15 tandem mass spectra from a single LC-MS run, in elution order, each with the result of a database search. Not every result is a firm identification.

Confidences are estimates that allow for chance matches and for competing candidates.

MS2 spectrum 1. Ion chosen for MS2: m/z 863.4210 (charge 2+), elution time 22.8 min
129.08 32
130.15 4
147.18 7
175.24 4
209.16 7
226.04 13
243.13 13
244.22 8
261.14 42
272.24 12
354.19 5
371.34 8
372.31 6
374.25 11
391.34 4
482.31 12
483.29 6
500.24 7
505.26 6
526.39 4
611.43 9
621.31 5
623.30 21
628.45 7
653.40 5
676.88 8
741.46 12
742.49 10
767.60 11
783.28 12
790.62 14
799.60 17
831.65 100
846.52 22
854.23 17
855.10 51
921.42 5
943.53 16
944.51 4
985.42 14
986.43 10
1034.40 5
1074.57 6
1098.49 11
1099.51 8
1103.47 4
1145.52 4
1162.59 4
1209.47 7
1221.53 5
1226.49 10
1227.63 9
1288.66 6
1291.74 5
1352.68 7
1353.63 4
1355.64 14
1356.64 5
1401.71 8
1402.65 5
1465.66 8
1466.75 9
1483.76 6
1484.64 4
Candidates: {"KNKEQLSDMM[Oxidation]MINK": "75%", "KNKEQLSDM[Oxidation]MMINK": "25%"}
The doubt is over which residue is modified.
Annotated peaks under the best match: 129.08 -> y(1)-H2O; 147.18 -> y(1); 226.04 -> b(2)-NH3; 243.13 -> b(2); 261.14 -> y(2); 354.19 -> b(3)-NH3; 371.34 -> b(3); 374.25 -> y(3); 482.31 -> b(4)-H2O; 500.24 -> b(4); 505.26 -> y(4); 611.43 -> b(10)²⁺ or b(5)-NH3; 628.45 -> b(5); 676.88 -> b(11)²⁺; 741.46 -> b(6); 783.28 -> y(6); 790.62 -> b(13)²⁺ or y(13)-H2O²⁺; 799.60 -> y(13)²⁺; 854.23 -> parent-H2O²⁺; 943.53 -> b(8); 944.51 -> b(8) iso1; 985.42 -> y(8); 986.43 -> y(8) iso1; 1074.57 -> b(9); 1098.49 -> y(9); 1099.51 -> y(9) iso1; 1209.47 -> y(10)-NH3; 1221.53 -> b(10); 1226.49 -> y(10); 1227.63 -> y(10) iso1; 1352.68 -> b(11); 1353.63 -> b(11) iso1; 1355.64 -> y(11); 1356.64 -> y(11) iso1; 1466.75 -> y(12)-NH3; 1483.76 -> y(12); 1484.64 -> y(12) iso1

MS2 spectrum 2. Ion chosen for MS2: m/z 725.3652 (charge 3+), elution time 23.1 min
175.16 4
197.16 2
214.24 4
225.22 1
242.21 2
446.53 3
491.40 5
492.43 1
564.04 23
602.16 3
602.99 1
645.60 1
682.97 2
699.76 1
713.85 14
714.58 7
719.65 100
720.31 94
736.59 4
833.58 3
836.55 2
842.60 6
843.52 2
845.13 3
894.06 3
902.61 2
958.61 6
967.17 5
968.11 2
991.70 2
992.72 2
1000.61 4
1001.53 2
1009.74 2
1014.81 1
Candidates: {"QLEDTVALRQEREDSTQR": "90%"}
Annotated peaks: 175.16 -> y(1); 214.24 -> a(2); 446.53 -> y(7)²⁺; 491.40 -> y(4); 492.43 -> y(4) iso1; 564.04 -> y(14)³⁺; 602.16 -> y(15)³⁺; 719.65 -> parent-H2O³⁺; 720.31 -> b(12)²⁺; 833.58 -> b(14)-H2O²⁺; 845.13 -> y(14)²⁺; 967.17 -> y(16)²⁺; 1000.61 -> b(17)²⁺

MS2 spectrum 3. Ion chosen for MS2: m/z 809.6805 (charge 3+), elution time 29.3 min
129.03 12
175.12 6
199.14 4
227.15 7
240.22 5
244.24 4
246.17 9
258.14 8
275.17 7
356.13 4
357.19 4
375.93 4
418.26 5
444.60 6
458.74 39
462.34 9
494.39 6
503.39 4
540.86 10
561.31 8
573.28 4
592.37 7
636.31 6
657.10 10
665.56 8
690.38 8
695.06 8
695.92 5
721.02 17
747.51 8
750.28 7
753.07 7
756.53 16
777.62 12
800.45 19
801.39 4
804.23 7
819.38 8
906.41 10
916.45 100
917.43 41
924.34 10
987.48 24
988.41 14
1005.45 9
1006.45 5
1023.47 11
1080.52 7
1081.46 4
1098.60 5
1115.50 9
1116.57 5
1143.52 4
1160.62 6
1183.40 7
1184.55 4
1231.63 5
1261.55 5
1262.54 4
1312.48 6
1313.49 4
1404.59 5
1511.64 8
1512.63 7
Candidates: {"HHSWSDSSVGCEQAPEEVSEAR": "90%"}
Annotated peaks: 175.12 -> y(1); 246.17 -> y(2); 258.14 -> b(2)-NH3; 275.17 -> b(2); 357.19 -> y(3)-H2O; 458.74 -> y(8)²⁺; 462.34 -> y(4); 494.39 -> y(9)²⁺; 540.86 -> b(10)²⁺; 561.31 -> y(5); 592.37 -> b(11)²⁺; 657.10 -> b(12)²⁺; 690.38 -> y(6); 721.02 -> b(13)²⁺; 750.28 -> b(6); 756.53 -> b(14)²⁺; 906.41 -> b(8)-H2O; 916.45 -> y(8); 917.43 -> y(8) iso1; 924.34 -> b(8); 987.48 -> y(9); 988.41 -> y(9) iso1; 1005.45 -> b(9)-H2O; 1006.45 -> b(9)-H2O iso1; 1023.47 -> b(9); 1080.52 -> b(10); 1081.46 -> b(10) iso1; 1098.60 -> y(10)-NH3; 1115.50 -> y(10); 1116.57 -> y(10) iso1; 1183.40 -> b(11); 1184.55 -> b(11) iso1; 1312.48 -> b(12); 1313.49 -> b(12) iso1; 1404.59 -> y(13); 1511.64 -> b(14); 1512.63 -> b(14) iso1

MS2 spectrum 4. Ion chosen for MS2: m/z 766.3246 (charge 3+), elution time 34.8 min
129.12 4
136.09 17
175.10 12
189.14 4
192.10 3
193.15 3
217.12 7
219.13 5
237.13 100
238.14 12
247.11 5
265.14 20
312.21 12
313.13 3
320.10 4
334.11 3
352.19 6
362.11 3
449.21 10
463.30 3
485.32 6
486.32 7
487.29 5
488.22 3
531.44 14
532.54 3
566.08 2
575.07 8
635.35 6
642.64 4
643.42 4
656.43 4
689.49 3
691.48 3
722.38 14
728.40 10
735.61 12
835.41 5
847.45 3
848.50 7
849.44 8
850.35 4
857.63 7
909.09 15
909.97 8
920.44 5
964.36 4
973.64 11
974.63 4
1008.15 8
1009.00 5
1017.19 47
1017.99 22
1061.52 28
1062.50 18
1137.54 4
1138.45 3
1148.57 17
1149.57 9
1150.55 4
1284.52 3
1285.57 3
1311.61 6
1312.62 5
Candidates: {"TYSECEDGTYSPEISWHHR": "90%"}
Annotated peaks: 136.09 -> immonium Y; 175.10 -> y(1); 237.13 -> a(2); 247.11 -> b(2)-H2O; 265.14 -> b(2); 312.21 -> y(2); 334.11 -> b(3)-H2O; 352.19 -> b(3); 449.21 -> y(3); 463.30 -> b(4)-H2O; 531.44 -> y(8)²⁺; 575.07 -> y(9)²⁺ or b(10)²⁺; 635.35 -> y(4); 656.43 -> y(10)²⁺; 722.38 -> y(5); 735.61 -> y(12)²⁺; 835.41 -> y(6); 857.63 -> y(14)²⁺; 909.09 -> y(15)²⁺; 973.64 -> y(16)²⁺; 1008.15 -> y(17)-H2O²⁺; 1017.19 -> y(17)²⁺; 1061.52 -> y(8); 1062.50 -> y(8) iso1; 1148.57 -> y(9); 1149.57 -> y(9) iso1; 1311.61 -> y(10); 1312.62 -> y(10) iso1

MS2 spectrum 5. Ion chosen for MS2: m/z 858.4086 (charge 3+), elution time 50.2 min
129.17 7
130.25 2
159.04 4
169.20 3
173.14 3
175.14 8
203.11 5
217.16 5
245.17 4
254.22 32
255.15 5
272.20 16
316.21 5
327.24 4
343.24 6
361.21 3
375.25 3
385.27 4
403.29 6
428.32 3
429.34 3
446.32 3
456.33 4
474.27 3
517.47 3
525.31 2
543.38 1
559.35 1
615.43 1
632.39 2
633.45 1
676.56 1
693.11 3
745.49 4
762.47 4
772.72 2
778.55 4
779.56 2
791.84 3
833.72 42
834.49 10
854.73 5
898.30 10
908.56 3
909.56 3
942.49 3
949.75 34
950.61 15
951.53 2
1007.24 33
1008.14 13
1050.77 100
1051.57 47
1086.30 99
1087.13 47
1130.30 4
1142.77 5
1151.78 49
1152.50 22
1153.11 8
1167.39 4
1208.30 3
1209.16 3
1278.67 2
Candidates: {"ASIMASDCEPALNQAEGRNPTLER": "90%"}
Annotated peaks: 159.04 -> b(2); 175.14 -> y(1); 254.22 -> b(3)-H2O; 272.20 -> b(3); 375.25 -> a(4); 385.27 -> b(4)-H2O; 403.29 -> b(4); 456.33 -> b(5)-H2O; 474.27 -> b(5); 615.43 -> y(5); 693.11 -> y(12)²⁺; 833.72 -> y(15)²⁺; 898.30 -> y(16)²⁺; 908.56 -> b(9); 942.49 -> y(8); 949.75 -> y(17)²⁺; 1007.24 -> y(18)²⁺; 1050.77 -> y(19)²⁺; 1086.30 -> y(20)²⁺; 1151.78 -> y(21)²⁺; 1208.30 -> y(22)²⁺

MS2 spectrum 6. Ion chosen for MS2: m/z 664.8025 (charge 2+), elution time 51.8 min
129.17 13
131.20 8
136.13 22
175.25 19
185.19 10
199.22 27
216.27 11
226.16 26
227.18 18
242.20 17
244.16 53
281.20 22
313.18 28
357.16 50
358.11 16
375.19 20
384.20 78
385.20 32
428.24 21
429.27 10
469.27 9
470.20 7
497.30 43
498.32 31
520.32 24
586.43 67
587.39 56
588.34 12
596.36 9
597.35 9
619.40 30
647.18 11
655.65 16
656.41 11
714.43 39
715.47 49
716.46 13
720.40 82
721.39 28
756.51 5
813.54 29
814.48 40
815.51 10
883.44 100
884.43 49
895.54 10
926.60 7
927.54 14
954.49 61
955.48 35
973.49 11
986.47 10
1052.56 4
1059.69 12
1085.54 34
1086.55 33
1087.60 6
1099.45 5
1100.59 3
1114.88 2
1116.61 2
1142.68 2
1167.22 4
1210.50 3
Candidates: {"ENMAYTVECLR": "90%"}
Annotated peaks: 136.13 -> immonium Y; 175.25 -> y(1); 216.27 -> a(2); 226.16 -> b(2)-H2O; 244.16 -> b(2); 357.16 -> b(3)-H2O; 375.19 -> b(3); 428.24 -> b(4)-H2O; 520.32 -> y(4); 619.40 -> y(5); 655.65 -> parent-H2O²⁺; 720.40 -> y(6); 721.39 -> y(6) iso1; 883.44 -> y(7); 884.43 -> y(7) iso1; 954.49 -> y(8); 955.48 -> y(8) iso1; 1085.54 -> y(9)

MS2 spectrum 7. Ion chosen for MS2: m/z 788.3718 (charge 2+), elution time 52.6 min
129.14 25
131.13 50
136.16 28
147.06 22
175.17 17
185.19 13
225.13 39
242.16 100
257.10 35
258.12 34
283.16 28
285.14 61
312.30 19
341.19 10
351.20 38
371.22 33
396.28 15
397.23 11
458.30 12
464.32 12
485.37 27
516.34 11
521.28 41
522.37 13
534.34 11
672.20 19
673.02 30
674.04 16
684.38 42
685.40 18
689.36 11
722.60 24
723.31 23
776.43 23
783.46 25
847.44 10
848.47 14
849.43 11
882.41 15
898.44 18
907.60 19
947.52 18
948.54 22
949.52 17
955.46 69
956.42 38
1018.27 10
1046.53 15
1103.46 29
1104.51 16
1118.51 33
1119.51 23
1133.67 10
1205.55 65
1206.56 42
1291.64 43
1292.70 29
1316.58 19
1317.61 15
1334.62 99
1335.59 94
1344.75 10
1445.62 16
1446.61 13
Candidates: {"IQESYGDVYGICTK": "90%"}
Annotated peaks: 129.14 -> y(1)-H2O; 136.16 -> immonium Y; 147.06 -> y(1); 225.13 -> b(2)-NH3; 242.16 -> b(2); 351.20 -> y(3); 371.22 -> b(3); 458.30 -> b(4); 464.32 -> y(4); 521.28 -> y(5); 522.37 -> y(5) iso1; 684.38 -> y(6); 685.40 -> y(6) iso1; 783.46 -> y(7); 898.44 -> y(8); 955.46 -> y(9); 956.42 -> y(9) iso1; 1118.51 -> y(10); 1119.51 -> y(10) iso1; 1205.55 -> y(11); 1206.56 -> y(11) iso1; 1316.58 -> y(12)-H2O; 1334.62 -> y(12); 1335.59 -> y(12) iso1; 1445.62 -> y(13)-NH3; 1446.61 -> y(13)-NH3 iso1

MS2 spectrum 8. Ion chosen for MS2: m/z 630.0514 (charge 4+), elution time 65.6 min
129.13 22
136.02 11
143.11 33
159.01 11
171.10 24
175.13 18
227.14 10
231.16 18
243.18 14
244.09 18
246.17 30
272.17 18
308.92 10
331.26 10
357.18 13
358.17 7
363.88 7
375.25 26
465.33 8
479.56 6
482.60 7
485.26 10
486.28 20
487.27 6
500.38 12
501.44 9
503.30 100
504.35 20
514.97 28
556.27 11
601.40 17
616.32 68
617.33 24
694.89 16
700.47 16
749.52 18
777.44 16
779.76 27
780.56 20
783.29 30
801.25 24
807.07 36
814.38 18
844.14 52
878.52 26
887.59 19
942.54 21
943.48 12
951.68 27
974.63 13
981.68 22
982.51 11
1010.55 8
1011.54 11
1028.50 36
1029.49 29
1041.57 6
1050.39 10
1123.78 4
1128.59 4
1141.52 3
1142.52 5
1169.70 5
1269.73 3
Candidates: {"VATFHDCEDAARELQSQIQEAR": "90%"}
Annotated peaks: 143.11 -> a(2); 171.10 -> b(2); 175.13 -> y(1); 244.09 -> a(3); 246.17 -> y(2); 272.17 -> b(3); 308.92 -> y(5)²⁺; 357.18 -> y(3)-H2O; 375.25 -> y(3); 482.60 -> b(13)³⁺; 485.26 -> y(4)-H2O; 486.28 -> y(4)-NH3; 487.27 -> y(4)-NH3 iso1; 503.30 -> y(4); 504.35 -> y(4) iso1; 556.27 -> b(5); 601.40 -> y(10)²⁺; 616.32 -> y(5); 617.33 -> y(5) iso1; 700.47 -> y(18)³⁺; 749.52 -> y(19)³⁺; 779.76 -> b(14)²⁺; 783.29 -> y(20)³⁺; 807.07 -> y(21)³⁺; 814.38 -> y(7)-NH3; 844.14 -> b(15)²⁺; 878.52 -> b(16)-H2O²⁺; 887.59 -> b(16)²⁺; 942.54 -> b(17)-H2O²⁺ or y(8)-NH3; 951.68 -> b(17)²⁺; 981.68 -> y(17)²⁺; 1050.39 -> y(18)²⁺; 1123.78 -> y(19)²⁺; 1142.52 -> b(11)-H2O

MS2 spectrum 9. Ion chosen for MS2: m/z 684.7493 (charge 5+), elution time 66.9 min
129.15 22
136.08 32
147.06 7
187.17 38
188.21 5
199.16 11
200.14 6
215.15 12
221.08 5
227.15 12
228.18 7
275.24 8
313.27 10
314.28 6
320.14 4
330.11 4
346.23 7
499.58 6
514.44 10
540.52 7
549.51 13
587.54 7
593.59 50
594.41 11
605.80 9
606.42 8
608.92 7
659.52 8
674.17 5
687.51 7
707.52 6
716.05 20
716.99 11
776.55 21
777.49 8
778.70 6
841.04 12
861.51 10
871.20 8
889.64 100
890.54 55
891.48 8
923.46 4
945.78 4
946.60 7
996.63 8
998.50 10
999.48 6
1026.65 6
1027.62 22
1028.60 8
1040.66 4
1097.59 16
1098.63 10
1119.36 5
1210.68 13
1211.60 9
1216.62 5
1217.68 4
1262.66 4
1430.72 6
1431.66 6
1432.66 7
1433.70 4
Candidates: {"TLSALRSPDVGLYGVIPECGETYHSDLAEAKK": "90%"}
Annotated peaks: 129.15 -> y(1)-H2O; 136.08 -> immonium Y; 147.06 -> y(1); 187.17 -> a(2); 215.15 -> b(2); 275.24 -> y(2); 330.11 -> y(6)²⁺; 346.23 -> y(3); 549.51 -> b(11)²⁺; 593.59 -> y(16)³⁺; 605.80 -> b(12)²⁺; 659.52 -> y(6); 716.05 -> b(14)²⁺; 776.55 -> y(14)²⁺; 841.04 -> y(15)²⁺; 861.51 -> y(8); 889.64 -> y(16)²⁺; 923.46 -> b(9)-H2O; 998.50 -> y(9); 999.48 -> y(9) iso1; 1040.66 -> b(10); 1097.59 -> b(11); 1098.63 -> b(11) iso1; 1210.68 -> b(12); 1262.66 -> y(11)

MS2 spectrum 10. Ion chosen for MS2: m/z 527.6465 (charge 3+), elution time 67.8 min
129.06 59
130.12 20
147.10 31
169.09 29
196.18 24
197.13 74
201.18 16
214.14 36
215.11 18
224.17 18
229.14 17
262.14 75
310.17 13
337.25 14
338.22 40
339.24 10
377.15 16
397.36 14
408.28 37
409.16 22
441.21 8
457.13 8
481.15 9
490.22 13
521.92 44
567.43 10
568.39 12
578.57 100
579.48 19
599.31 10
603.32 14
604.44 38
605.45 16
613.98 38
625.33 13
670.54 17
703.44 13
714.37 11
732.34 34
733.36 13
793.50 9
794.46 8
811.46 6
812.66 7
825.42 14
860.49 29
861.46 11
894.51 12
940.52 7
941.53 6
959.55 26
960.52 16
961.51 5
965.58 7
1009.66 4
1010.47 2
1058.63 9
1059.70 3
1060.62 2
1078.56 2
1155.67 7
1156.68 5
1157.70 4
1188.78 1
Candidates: {"QLLAPVVKEIIDDK": "99%"}
Annotated peaks: 129.06 -> y(1)-H2O; 147.10 -> y(1); 214.14 -> a(2); 224.17 -> b(2)-H2O; 262.14 -> y(2); 337.25 -> b(3)-H2O; 338.22 -> b(3)-NH3; 377.15 -> y(3); 408.28 -> b(4)-H2O; 490.22 -> y(4); 521.92 -> parent-H2O³⁺; 578.57 -> y(10)²⁺; 603.32 -> y(5); 604.44 -> b(6)-H2O; 605.45 -> b(6)-H2O iso1; 613.98 -> y(11)²⁺; 670.54 -> y(12)²⁺; 703.44 -> b(7)-H2O; 714.37 -> y(6)-H2O; 732.34 -> y(6); 733.36 -> y(6) iso1; 860.49 -> y(7); 861.46 -> y(7) iso1; 959.55 -> y(8); 960.52 -> y(8) iso1; 1058.63 -> y(9); 1059.70 -> y(9) iso1; 1155.67 -> y(10); 1156.68 -> y(10) iso1

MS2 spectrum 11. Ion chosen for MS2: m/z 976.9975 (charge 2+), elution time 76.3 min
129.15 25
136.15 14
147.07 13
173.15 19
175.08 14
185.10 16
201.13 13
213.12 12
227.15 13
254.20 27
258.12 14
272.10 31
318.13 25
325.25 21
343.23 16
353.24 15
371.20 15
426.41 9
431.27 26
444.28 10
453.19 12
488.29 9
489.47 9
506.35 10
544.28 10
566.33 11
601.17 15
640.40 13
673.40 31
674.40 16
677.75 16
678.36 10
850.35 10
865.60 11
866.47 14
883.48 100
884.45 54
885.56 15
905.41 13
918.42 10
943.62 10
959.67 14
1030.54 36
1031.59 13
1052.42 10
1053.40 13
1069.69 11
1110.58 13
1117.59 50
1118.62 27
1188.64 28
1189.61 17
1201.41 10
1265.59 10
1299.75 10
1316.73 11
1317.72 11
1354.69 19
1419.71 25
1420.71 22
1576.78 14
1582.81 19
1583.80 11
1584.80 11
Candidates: {"LGTVYCQASFPGANIIGNK": "90%"}
Annotated peaks: 129.15 -> y(1)-H2O; 136.15 -> immonium Y; 147.07 -> y(1); 254.20 -> b(3)-H2O; 272.10 -> b(3); 318.13 -> y(3); 343.23 -> a(4); 353.24 -> b(4)-H2O; 371.20 -> b(4); 431.27 -> y(4); 506.35 -> a(5); 544.28 -> y(5); 640.40 -> y(6)-H2O; 866.47 -> y(9)-NH3; 883.48 -> y(9); 884.45 -> y(9) iso1; 905.41 -> b(9)-H2O; 1030.54 -> y(10); 1031.59 -> y(10) iso1; 1052.42 -> b(10)-H2O; 1053.40 -> b(10)-NH3; 1117.59 -> y(11); 1118.62 -> y(11) iso1; 1188.64 -> y(12); 1189.61 -> y(12) iso1; 1316.73 -> y(13); 1317.72 -> y(13) iso1; 1419.71 -> y(14); 1420.71 -> y(14) iso1; 1582.81 -> y(15); 1583.80 -> y(15) iso1

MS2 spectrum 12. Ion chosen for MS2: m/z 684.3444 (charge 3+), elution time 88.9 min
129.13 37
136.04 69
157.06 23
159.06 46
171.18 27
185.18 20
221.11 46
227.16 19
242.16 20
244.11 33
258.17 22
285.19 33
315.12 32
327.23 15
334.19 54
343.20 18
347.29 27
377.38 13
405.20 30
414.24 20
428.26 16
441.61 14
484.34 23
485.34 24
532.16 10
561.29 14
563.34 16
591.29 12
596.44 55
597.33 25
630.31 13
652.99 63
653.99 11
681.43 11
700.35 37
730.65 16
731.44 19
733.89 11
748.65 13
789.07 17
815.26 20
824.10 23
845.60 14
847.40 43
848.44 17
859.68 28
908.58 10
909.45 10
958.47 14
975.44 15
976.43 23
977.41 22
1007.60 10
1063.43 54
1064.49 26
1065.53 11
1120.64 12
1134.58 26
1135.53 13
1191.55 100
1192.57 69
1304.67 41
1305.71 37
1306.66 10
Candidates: {"YGIAWGVLGASEFCLHTAR": "90%"}
Annotated peaks: 136.04 -> immonium Y; 157.06 -> y(1)-H2O; 159.06 -> immonium W; 221.11 -> b(2); 334.19 -> b(3); 347.29 -> y(3); 405.20 -> b(4); 484.34 -> y(4); 532.16 -> y(9)²⁺; 563.34 -> a(5); 591.29 -> b(5); 596.44 -> y(11)²⁺; 597.33 -> y(5); 630.31 -> b(6)-H2O or y(18)³⁺; 652.99 -> y(12)²⁺; 700.35 -> y(6); 824.10 -> y(15)²⁺; 847.40 -> y(7); 848.44 -> y(7) iso1; 859.68 -> y(16)²⁺; 958.47 -> y(8)-H2O; 976.43 -> y(8); 1063.43 -> y(9); 1064.49 -> y(9) iso1; 1134.58 -> y(10); 1135.53 -> y(10) iso1; 1191.55 -> y(11); 1192.57 -> y(11) iso1; 1304.67 -> y(12); 1305.71 -> y(12) iso1

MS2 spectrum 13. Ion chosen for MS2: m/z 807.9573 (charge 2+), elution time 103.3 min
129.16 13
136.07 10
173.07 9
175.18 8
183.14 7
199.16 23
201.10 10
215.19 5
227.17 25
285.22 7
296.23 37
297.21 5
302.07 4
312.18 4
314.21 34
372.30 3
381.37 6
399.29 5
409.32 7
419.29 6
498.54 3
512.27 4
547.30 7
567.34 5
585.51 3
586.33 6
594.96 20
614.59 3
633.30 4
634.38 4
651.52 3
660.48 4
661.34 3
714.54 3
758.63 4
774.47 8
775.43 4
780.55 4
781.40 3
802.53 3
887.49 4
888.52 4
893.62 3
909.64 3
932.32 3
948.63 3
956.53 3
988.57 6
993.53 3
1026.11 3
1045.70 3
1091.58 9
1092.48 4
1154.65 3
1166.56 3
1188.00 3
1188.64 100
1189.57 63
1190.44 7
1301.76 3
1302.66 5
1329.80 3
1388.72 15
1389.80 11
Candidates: {"LLSLPCTLNLQLMR": "90%"}
Annotated peaks: 175.18 -> y(1); 199.16 -> a(2); 227.17 -> b(2); 296.23 -> b(3)-H2O; 314.21 -> b(3); 399.29 -> a(4); 409.32 -> b(4)-H2O; 419.29 -> y(3); 547.30 -> y(4); 594.96 -> y(10)²⁺; 651.52 -> y(11)²⁺; 660.48 -> y(5); 774.47 -> y(6); 775.43 -> y(6) iso1; 887.49 -> y(7); 988.57 -> y(8); 1091.58 -> y(9); 1092.48 -> y(9) iso1; 1188.64 -> y(10); 1189.57 -> y(10) iso1; 1301.76 -> y(11); 1388.72 -> y(12); 1389.80 -> y(12) iso1

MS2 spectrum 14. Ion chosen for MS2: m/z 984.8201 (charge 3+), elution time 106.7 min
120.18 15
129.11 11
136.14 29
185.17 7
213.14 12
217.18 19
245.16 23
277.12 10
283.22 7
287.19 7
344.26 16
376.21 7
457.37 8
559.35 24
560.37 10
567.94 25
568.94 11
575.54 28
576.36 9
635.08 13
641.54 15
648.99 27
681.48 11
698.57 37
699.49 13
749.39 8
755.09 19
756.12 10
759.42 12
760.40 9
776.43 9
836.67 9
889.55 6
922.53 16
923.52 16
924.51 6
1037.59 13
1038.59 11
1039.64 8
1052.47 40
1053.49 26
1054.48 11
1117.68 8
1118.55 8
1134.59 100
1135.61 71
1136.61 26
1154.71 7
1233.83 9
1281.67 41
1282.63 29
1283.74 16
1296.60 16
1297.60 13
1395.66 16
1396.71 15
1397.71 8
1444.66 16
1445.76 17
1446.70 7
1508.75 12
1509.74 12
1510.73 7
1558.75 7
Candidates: {"FRPNTGCFEPFVLYFPDYSIGNLQK": "90%"}
Annotated peaks: 120.18 -> immonium F; 129.11 -> y(1)-H2O; 136.14 -> immonium Y; 287.19 -> b(2)-NH3; 559.35 -> y(5); 560.37 -> y(5) iso1; 567.94 -> y(10)²⁺; 575.54 -> b(10)²⁺; 641.54 -> y(11)²⁺; 648.99 -> b(11)²⁺; 698.57 -> b(12)²⁺; 755.09 -> b(13)²⁺; 759.42 -> y(7); 776.43 -> b(7); 836.67 -> b(14)²⁺; 922.53 -> y(8); 1037.59 -> y(9); 1052.47 -> b(9); 1053.49 -> b(9) iso1; 1134.59 -> y(10); 1135.61 -> y(10) iso1; 1281.67 -> y(11); 1282.63 -> y(11) iso1; 1296.60 -> b(11); 1297.60 -> b(11) iso1; 1395.66 -> b(12); 1396.71 -> b(12) iso1; 1444.66 -> y(12); 1445.76 -> y(12) iso1; 1508.75 -> b(13); 1509.74 -> b(13) iso1

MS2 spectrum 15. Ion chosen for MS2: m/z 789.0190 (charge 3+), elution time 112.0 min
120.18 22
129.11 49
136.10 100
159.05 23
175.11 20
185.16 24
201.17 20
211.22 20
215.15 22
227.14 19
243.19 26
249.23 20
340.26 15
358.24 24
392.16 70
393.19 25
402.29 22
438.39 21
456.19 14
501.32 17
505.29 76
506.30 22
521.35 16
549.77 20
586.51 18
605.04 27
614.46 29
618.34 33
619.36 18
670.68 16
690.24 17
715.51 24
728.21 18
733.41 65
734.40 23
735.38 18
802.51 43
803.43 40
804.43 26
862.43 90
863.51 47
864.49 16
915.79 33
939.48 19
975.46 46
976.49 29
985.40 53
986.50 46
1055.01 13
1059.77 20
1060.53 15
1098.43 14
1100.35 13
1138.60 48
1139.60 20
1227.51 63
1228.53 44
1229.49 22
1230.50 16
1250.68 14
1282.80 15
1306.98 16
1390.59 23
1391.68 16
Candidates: {"GQTEHDEGMLEYLEDIIGCGR": "90%"}
Annotated peaks: 136.10 -> immonium Y; 175.11 -> y(1); 215.15 -> y(2)-NH3; 392.16 -> y(4); 393.19 -> y(4) iso1; 505.29 -> y(5); 506.30 -> y(5) iso1; 549.77 -> b(10)²⁺; 614.46 -> b(11)²⁺; 618.34 -> y(6); 733.41 -> y(7); 734.40 -> y(7) iso1; 862.43 -> y(8); 863.51 -> y(8) iso1; 975.46 -> y(9) or y(17)²⁺; 985.40 -> b(9); 1098.43 -> b(10); 1138.60 -> y(10); 1139.60 -> y(10) iso1; 1227.51 -> b(11); 1228.53 -> b(11) iso1; 1390.59 -> b(12); 1391.68 -> b(12) iso1

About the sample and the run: The specimen is from Homo sapiens. Sample conditions: strain: HEK; material: cell lysate; extract: GFP-Trap immunoprecipitation, on-bead trypsin/LysC digest; time: 2 days after transfection. The peptides result from digestion with trypsin. The fragmentation method was HCD, and the measurements were made on Orbitrap Fusion. MS2 resolution: low (0.5 m/z tolerance).